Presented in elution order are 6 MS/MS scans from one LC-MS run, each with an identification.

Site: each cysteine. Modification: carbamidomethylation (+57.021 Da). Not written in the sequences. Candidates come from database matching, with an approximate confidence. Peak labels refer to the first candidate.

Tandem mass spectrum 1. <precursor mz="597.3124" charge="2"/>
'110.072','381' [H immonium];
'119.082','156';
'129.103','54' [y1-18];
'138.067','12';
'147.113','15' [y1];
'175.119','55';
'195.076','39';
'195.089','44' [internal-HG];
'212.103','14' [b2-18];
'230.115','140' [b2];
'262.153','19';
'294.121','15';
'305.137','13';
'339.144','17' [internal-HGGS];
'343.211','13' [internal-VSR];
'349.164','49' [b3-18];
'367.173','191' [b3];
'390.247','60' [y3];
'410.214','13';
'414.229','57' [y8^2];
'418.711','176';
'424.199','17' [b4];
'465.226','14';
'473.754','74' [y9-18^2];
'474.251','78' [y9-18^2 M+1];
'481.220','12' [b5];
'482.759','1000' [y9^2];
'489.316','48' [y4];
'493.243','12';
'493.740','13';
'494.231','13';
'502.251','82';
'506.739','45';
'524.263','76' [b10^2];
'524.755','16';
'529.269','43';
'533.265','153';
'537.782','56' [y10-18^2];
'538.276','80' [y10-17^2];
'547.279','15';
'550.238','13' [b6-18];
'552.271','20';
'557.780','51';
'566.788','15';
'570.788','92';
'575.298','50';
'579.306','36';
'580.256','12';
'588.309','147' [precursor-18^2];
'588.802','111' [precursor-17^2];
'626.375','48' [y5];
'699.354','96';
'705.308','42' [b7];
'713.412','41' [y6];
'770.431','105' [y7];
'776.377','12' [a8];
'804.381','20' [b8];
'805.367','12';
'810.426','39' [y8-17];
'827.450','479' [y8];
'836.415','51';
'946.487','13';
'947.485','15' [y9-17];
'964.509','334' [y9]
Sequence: TQHGGSHVSRK - 0.99
Precursor error: +3.5 ppm
Matched intensity: 74%

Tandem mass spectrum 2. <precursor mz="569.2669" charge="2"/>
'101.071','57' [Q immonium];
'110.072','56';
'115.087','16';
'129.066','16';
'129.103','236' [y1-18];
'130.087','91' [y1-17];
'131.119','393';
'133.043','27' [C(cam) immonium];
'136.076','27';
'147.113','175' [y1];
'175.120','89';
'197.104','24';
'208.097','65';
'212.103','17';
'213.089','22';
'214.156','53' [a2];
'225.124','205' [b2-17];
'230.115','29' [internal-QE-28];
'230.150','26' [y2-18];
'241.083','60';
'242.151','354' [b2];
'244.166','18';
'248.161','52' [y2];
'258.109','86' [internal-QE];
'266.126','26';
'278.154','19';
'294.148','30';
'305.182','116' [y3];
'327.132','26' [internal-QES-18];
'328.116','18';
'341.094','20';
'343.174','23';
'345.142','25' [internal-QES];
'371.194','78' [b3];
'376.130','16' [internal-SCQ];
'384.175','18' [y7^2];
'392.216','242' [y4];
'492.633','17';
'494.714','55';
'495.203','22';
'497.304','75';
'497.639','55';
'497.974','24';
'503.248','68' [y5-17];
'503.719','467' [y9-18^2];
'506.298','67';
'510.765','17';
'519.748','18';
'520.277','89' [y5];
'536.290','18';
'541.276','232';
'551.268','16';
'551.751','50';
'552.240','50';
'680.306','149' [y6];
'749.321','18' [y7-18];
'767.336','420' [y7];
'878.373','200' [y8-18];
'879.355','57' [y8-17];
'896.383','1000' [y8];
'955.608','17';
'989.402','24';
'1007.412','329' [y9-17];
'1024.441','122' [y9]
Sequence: IQESCQSGTK - 0.99
Precursor error: +5.3 ppm
Matched intensity: 74%

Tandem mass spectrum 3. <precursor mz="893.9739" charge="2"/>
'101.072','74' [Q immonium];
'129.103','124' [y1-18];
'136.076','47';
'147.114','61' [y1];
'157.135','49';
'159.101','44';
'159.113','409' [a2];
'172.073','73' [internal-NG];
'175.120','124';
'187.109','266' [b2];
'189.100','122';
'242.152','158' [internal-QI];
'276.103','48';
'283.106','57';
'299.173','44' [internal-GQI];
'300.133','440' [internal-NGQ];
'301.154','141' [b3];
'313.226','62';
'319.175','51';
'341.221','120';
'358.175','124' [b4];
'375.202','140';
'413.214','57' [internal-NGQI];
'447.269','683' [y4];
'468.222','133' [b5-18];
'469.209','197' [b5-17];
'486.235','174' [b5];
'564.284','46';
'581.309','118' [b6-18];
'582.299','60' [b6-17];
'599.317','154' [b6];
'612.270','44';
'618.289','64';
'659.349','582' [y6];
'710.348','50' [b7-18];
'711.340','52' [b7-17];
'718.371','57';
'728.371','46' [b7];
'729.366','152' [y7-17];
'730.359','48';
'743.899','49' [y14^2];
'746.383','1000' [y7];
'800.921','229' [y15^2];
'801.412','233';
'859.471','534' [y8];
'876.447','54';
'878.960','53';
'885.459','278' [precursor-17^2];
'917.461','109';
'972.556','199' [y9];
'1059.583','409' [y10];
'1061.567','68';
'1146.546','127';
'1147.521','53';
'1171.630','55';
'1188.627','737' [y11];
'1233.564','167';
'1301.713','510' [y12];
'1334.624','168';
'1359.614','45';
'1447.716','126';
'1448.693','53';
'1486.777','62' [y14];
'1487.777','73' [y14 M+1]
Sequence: SVNGQIESLISPDGSRK - 0.99
Precursor error: +6.2 ppm
Matched intensity: 78%

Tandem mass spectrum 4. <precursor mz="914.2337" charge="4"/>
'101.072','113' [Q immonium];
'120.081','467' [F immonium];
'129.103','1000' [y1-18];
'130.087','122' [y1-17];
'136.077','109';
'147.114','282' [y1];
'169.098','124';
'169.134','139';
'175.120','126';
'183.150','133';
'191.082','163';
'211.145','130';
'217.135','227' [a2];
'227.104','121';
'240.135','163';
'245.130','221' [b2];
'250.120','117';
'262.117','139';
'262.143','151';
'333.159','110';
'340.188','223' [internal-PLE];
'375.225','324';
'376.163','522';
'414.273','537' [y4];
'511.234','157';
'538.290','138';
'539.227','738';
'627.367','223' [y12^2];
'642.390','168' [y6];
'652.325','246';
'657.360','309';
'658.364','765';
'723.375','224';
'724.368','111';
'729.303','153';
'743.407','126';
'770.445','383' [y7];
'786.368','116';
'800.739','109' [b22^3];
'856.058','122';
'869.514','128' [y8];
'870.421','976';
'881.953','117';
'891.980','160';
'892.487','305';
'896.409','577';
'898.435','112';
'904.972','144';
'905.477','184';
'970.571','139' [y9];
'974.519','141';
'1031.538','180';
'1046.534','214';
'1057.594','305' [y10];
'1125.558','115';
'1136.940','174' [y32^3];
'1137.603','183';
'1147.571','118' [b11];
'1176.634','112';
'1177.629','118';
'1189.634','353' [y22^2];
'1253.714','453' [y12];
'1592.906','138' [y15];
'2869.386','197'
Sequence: FPSTETATLAQKPSQDTEKPLEPVSTVQVEPAVK via the M+1 peak - 0.90
Matched intensity: 38%

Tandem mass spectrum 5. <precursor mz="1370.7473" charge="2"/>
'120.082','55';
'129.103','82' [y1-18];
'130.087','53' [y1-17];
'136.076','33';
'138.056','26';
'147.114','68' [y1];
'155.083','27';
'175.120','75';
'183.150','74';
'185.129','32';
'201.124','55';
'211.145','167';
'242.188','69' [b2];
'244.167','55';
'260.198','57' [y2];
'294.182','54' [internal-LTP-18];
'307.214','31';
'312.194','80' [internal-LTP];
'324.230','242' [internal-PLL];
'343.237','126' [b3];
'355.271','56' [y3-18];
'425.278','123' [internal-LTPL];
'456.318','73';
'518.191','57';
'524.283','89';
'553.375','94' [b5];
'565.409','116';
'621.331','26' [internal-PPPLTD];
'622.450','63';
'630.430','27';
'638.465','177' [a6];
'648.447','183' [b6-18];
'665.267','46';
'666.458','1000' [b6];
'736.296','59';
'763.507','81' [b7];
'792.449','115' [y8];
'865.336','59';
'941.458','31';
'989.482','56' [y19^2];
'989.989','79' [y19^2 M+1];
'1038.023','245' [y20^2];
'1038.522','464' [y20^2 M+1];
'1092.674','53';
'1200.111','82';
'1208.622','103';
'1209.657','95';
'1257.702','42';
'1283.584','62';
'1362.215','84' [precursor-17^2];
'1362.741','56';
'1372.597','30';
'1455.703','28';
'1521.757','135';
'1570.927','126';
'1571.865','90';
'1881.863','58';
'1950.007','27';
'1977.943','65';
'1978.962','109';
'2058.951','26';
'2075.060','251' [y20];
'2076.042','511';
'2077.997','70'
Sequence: KLTPLLPPPLTDMDSTLDSSTGSLLK - 0.90
Precursor error: +6.7 ppm
Matched intensity: 56%

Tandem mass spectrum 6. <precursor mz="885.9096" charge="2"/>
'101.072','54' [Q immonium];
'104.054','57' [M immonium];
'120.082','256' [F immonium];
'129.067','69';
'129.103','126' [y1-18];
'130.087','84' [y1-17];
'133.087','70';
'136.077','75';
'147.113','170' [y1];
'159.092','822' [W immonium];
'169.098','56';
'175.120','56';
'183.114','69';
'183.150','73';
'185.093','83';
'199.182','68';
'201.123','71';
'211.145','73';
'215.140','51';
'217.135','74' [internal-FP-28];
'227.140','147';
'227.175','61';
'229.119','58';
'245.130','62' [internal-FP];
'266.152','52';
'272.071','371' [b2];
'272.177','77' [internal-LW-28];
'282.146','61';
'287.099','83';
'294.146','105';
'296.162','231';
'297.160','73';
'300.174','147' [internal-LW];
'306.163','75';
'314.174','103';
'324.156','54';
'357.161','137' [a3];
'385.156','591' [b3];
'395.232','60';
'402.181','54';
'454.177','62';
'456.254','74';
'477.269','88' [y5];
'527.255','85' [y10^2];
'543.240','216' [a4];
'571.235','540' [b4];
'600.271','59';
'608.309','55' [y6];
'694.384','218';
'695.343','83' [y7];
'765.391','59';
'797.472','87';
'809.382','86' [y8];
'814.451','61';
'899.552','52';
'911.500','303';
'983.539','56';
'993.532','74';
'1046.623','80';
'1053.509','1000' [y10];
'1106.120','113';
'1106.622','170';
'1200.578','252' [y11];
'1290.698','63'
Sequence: (pyro)-QCLWFPFNSMSSGVK - 0.99
Precursor error: +8.0 ppm
Matched intensity: 60%

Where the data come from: The sample under study is from Homo sapiens. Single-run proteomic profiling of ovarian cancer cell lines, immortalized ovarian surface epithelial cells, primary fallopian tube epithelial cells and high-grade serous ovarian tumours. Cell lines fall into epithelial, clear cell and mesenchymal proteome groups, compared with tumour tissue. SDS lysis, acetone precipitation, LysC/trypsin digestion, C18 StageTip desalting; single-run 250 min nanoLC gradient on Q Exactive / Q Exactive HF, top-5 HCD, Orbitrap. Conditions of this sample: material: cell line; strain: A2780. Digested with trypsin. The data were collected using HCD fragmentation.